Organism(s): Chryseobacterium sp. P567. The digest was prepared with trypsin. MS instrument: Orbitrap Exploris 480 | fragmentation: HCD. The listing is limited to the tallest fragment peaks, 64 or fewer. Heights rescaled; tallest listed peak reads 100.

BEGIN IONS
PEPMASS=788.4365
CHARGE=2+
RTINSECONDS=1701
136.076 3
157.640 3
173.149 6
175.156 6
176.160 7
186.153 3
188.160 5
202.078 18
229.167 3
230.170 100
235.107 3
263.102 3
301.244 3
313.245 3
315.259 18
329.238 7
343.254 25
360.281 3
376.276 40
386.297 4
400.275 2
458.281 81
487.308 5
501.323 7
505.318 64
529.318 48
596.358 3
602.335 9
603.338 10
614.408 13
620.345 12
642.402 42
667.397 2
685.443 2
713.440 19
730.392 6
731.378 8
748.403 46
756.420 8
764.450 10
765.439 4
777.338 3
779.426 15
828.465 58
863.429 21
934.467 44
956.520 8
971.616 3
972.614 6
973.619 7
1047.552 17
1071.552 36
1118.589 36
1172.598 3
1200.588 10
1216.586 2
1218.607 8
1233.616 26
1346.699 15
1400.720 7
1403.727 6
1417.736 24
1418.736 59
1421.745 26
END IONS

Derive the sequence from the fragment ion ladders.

Precursor m/z 788.4365 at 2+ works out to 1574.858 Da neutral mass.

Reading the y ions from the C-terminus, with water plus a proton (19.018) as the start:
y1 376.276: +357.258 = K(+229.16)
y2 505.318: +129.042 = E
y3 620.345: +115.027 = D
y4 748.403: +128.058 = Q
y5 863.429: +115.026 = D
y6 934.467: +71.038 = A
y7 1047.552: +113.085 = L/I
y8 1118.589: +71.037 = A
y9 1233.616: +115.027 = D
Beyond the last y ion, up to the whole peptide (MH+): 342.25 = L/I with the terminal +229.16

b ladder, read from the N-terminal end, beginning with a proton (1.007):
b1 343.254: +342.247 = L/I with the terminal +229.16
b2 458.281: +115.027 = D
b3 529.318: +71.037 = A
b4 642.402: +113.084 = L/I
b5 713.440: +71.038 = A
b6 828.465: +115.025 = D
b7 956.520: +128.055 = Q
b8 1071.552: +115.032 = D
b9 1200.588: +129.036 = E
From the final b ion to the whole peptide (MH+ minus water): 357.27 = K(+229.16)

The peptide assignment is [TMT6plex]-LDAIADQDEK[TMT6plex], for which the calculated mass is 1574.856 Da. The ladders do not distinguish L from I.

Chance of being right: 0.99
Peaks accounted for: y1 +K[TMT6plex] at 376.276 | y2 +E at 505.318 | y3 +D at 620.345 | y4 +Q at 748.403 | y5 +D at 863.429 | y6 +A at 934.467 | y7 +I at 1047.552 | y8 +A at 1118.589 | y9 +D at 1233.616 | b1 +[TMT6plex]-L at 343.254 | b2 +D at 458.281 | b3 +A at 529.318 | b4 +I at 642.402 | b5 +A at 713.440 | b6 +D at 828.465 | b7 +Q at 956.520 | b8 +D at 1071.552 | b9 +E at 1200.588 | y2-18 at 487.308 | y3-18 at 602.335 | y4-18 at 730.392 | y4-17 at 731.378 | y9-17 at 1216.586 | a1 at 315.259 | a3 at 501.323 | a4 at 614.408 | a5 at 685.443 | a9 at 1172.598 | parent-18(2+) at 779.426 | intact tag at 230.170